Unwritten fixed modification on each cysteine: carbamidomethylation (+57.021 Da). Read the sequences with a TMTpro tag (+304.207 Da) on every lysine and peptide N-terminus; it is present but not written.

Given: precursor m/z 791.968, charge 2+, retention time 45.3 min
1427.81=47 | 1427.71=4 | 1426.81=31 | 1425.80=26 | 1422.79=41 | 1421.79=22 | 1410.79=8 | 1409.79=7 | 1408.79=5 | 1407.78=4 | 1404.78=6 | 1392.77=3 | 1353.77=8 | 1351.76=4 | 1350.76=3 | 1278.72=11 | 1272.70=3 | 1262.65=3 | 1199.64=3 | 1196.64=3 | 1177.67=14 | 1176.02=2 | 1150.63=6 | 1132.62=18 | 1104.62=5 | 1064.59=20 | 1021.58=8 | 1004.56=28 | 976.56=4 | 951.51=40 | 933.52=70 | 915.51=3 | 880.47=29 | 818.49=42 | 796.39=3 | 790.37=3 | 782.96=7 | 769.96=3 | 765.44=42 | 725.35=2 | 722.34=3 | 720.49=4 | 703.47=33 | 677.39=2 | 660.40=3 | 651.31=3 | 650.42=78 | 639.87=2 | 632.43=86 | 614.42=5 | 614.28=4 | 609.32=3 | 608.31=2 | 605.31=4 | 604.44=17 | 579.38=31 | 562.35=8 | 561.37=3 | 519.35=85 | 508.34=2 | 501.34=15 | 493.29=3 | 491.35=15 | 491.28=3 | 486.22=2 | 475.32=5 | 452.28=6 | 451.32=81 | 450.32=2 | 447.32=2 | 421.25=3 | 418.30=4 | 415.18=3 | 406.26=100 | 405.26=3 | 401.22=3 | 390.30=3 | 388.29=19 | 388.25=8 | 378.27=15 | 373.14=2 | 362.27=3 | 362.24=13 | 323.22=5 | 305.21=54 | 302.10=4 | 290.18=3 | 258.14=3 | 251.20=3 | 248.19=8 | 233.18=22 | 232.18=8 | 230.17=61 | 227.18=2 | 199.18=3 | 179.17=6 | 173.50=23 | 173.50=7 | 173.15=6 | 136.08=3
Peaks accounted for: internal-LL-CO 199.18, internal-LL 227.18, internal-ADD 302.10, tag ion 305.21, internal-ADDA 373.14, a1 378.27, b1 406.26, internal-LADD 415.18, y1 451.32, a2 491.35, b2-H2O 501.34, b2 519.35, y2-H2O 561.37, y2-NH3 562.35, y2 579.38, a3 604.44, b3-H2O 614.42, b3 632.43, y3 650.42, b4 703.47, y4 765.44, p-H2O^2 782.96, b5 818.49, y5 880.47, b6-H2O 915.51, b6 933.52, y6 951.51, a7 976.56, b7 1004.56, y7 1064.59, a8 1104.62, b8 1132.62, y8 1177.67
Best candidate: TLLADDAQK (very high)
Modified residues: only the fixed ones | Share of listed intensity explained: 64% | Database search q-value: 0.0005 | Neutral mass: 1581.921 Da | Order not shown by the fragments: none

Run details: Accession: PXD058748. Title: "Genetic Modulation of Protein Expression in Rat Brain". The sample analysed here came from Rattus norvegicus. Recorded for this sample: material: whole brain. enzyme=trypsin. MS instrument: Orbitrap Fusion | fragmentation: HCD.